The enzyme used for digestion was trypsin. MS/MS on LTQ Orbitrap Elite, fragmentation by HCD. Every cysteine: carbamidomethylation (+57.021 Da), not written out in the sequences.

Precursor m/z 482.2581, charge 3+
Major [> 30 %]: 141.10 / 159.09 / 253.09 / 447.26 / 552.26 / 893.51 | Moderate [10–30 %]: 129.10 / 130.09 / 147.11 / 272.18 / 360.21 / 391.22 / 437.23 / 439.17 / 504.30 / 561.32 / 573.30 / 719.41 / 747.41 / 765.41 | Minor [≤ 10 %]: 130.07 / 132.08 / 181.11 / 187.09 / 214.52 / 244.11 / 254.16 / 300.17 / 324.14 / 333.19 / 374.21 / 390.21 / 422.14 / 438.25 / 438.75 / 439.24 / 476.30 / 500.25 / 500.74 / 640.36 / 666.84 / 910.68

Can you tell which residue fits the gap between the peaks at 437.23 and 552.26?
The step is 115.03; aspartate (D) has residue mass 115.03 and matches it.

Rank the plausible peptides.
1. LWHDPRHIGWK (confidence 0.99)

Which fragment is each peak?
y1 at 147.11 | y2 at 333.19 | y3 at 390.21 | y5 at 640.36 | y7 at 893.51 | y7++ at 447.26 | y9++ at 573.30 | b2 at 300.17 | b3 at 437.23 | b4 at 552.26 | y1-H2O at 129.10 | y1-NH3 at 130.09 | y7-NH3++ at 438.75 | a2 at 272.18 | GW internal at 244.11 | HD internal at 253.09 | PR internal at 254.16 | WH internal at 324.14 | PRH internal at 391.22 | WHD internal at 439.17 | PRHI internal at 504.30 | PRHIG internal at 561.32 | PRHIGW internal at 747.41 | W immonium at 159.09

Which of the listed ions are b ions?
b2, b3 and b4.

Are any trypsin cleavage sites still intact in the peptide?
The chain stayed uncut after R6, which makes 1.

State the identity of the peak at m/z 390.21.
m/z 390.21 is due to y3, that is, the last 3 residues (GWK), charge 1+.